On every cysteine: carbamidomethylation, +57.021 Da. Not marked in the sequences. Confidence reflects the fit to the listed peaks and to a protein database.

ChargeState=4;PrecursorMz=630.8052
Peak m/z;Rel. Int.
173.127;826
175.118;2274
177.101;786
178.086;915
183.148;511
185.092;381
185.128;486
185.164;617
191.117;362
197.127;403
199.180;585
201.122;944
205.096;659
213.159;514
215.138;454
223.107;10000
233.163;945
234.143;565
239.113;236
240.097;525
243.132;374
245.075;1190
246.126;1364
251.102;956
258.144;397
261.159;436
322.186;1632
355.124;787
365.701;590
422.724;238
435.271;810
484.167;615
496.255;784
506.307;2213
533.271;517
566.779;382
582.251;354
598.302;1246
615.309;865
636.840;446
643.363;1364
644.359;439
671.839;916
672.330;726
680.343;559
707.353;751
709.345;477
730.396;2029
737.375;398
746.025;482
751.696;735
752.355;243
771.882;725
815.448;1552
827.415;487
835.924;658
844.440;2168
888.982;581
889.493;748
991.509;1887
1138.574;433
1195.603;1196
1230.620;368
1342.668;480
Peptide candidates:
1) SYQQDEVKEAFGFFNSHAIFR (99%)
PTMs: none; Chemical formula: C116H162N30O34; Error: +1.9 ppm; Bond coverage: 15 of 20; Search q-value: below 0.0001
Labelled peaks: y1 (175.118), y2 (322.186), y3 (435.271), y4 (506.307), y5 (643.363), y6 (730.396), y6^2 (365.701), y7 (844.440), y7^2 (422.724), y8 (991.509), y8^2 (496.255), y9 (1138.574), y10 (1195.603), y10^2 (598.302), y11 (1342.668), y11^2 (671.839), y12^2 (707.353), y13^2 (771.882), y14^2 (835.924), b2 (251.102), y7-17 (827.415), a2 (223.107), internal-FG-28 (177.101), internal-AI (185.128), internal-FG (205.096), internal-IF-28 (233.163), internal-DE (245.075), internal-KE (258.144), internal-IF (261.159)

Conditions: In terms of species, the sample is from Phaeodactylum tricornutum. Recorded for this sample: material: cells. For digestion, trypsin was used. The instrument was Q Exactive Plus.